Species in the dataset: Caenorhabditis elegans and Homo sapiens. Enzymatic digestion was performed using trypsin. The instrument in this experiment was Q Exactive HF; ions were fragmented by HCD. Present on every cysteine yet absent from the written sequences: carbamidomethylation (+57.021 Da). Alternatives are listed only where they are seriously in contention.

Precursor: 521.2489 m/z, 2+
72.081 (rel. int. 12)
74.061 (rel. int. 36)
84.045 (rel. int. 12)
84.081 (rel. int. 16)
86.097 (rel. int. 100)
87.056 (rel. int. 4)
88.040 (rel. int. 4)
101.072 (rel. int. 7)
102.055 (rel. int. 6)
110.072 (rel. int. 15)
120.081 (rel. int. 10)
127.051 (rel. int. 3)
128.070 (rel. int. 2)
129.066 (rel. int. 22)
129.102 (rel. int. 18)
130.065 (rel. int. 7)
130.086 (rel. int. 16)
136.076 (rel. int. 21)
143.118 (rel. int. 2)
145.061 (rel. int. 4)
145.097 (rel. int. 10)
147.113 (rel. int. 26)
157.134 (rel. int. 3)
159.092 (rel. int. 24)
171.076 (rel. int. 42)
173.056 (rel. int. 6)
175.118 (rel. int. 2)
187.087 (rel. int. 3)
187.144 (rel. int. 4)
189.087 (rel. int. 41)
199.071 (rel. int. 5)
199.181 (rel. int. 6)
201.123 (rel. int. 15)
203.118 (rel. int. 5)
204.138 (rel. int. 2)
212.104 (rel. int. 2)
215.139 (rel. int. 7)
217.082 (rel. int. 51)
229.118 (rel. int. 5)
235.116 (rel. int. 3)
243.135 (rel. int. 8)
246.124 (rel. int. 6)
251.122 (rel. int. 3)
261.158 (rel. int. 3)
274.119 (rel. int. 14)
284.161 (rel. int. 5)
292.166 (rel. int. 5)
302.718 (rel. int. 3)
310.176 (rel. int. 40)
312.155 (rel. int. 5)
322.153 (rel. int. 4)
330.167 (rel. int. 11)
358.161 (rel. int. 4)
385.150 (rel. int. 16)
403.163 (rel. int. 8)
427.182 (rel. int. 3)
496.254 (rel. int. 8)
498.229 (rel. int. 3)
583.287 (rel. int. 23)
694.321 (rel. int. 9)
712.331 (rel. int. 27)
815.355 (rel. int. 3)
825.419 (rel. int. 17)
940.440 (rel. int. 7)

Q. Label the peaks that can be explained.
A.
147.113 y1 +K
310.176 y2 +Y
496.254 y3 +W
583.287 y4 +S
712.331 y5 +E
825.419 y6 +I
940.440 y7 +D
217.082 b2 +TD
330.167 b3 +I
129.102 y1-H2O
130.086 y1-NH3
292.166 y2-H2O
694.321 y5-H2O
199.071 b2-H2O
312.155 b3-H2O
74.061 a1
189.087 a2
201.123 internal DI-CO
215.139 internal IE-CO
229.118 internal DI
243.135 internal IE
246.124 internal SW-CO
274.119 internal SW
358.161 internal DIE
385.150 internal ESW-H2O
403.163 internal ESW
84.045 E-H2O immonium
84.081 K-NH3 immonium
86.097 L/I immonium
88.040 D immonium
102.055 E immonium
136.076 Y immonium
159.092 W immonium

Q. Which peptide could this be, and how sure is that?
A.
1. TDIESWYK (99%)

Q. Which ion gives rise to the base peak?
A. m/z 86.097 corresponds to L/I immonium, i.e. the immonium ion of leucine or isoleucine.

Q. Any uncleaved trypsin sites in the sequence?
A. The peptide contains none.